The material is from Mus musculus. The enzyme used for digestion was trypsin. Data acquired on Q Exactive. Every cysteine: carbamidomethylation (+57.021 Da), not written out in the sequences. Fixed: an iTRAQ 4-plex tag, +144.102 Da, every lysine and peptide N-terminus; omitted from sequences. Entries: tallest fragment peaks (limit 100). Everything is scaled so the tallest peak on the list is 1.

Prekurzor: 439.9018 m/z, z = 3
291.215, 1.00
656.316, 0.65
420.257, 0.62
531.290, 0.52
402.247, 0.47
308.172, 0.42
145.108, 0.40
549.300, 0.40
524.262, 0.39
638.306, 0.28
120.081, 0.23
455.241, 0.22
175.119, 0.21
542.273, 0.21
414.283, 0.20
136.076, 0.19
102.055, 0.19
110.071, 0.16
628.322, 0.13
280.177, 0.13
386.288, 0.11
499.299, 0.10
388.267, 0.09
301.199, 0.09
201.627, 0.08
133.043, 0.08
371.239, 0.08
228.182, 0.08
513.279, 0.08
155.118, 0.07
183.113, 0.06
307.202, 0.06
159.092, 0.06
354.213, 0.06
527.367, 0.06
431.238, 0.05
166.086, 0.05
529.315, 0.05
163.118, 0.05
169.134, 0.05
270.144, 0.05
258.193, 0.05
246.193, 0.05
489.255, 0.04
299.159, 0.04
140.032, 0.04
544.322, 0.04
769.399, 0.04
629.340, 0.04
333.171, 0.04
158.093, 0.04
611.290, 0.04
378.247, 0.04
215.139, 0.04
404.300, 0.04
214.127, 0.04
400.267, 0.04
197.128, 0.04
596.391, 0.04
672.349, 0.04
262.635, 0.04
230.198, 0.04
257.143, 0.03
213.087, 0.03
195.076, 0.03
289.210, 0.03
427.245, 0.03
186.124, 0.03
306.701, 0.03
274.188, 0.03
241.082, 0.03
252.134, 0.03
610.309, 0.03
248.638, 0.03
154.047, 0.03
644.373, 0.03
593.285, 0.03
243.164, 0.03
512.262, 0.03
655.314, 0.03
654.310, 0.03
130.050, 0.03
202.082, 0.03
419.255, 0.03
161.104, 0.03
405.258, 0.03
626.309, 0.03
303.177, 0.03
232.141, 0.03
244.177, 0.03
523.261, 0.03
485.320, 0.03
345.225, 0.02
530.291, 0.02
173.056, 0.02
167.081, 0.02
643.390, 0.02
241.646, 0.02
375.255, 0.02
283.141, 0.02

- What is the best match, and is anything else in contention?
    YFSNIEEK [99%]

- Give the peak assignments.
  [(102.055, "immonium E"), (120.081, "immonium F"), (136.076, "immonium Y"), (145.108, "tag ion"), (201.627, "y2-H2O 2+"), (202.082, "int SN"), (274.188, "y1-NH3"), (280.177, "a1"), (291.215, "y1"), (308.172, "b1"), (402.247, "y2-H2O"), (420.257, "y2"), (427.245, "a2"), (455.241, "b2"), (524.262, "b3-H2O"), (531.290, "y3-H2O"), (542.273, "b3"), (549.300, "y3"), (628.322, "a4"), (638.306, "b4-H2O"), (644.373, "y4-H2O"), (656.316, "b4"), (769.399, "b5")]

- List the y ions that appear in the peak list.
  y1, y2 and y3.